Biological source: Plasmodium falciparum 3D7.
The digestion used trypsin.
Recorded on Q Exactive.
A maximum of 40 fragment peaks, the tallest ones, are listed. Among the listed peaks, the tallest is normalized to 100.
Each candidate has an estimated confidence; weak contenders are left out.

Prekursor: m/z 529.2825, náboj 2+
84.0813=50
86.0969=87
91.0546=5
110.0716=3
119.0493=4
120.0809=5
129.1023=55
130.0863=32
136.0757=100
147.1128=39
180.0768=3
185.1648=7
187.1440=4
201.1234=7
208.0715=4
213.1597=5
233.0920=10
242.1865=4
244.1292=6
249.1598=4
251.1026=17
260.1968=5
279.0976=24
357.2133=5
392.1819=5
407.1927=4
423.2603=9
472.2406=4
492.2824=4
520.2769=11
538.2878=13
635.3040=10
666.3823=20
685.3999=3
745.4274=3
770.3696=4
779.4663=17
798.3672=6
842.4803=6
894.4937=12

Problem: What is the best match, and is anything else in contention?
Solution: YDIKDYIK
Probability: 99%
Alternatives: none

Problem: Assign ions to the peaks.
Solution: immonium Y (136.0757), immonium L/I (86.0969), y1-H2O (129.1023), immonium K-NH3 (84.0813), y1 (147.1128), y1-NH3 (130.0863), b2 (279.0976), y5 (666.3823), y6 (779.4663), a2 (251.1026), y4 (538.2878), y7 (894.4937), b4 (520.2769), b5 (635.3040), y3 (423.2603), b6 (798.3672), int(KD) (244.1292), int(DIK) (357.2133), y2 (260.1968), b3 (392.1819), int(DIKD) (472.2406), a6 (770.3696), y2-H2O (242.1865), a4 (492.2824), int(KDY) (407.1927)

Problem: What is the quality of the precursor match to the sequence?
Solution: Since the calculated m/z is 529.2819, the error works out to +1.2 ppm.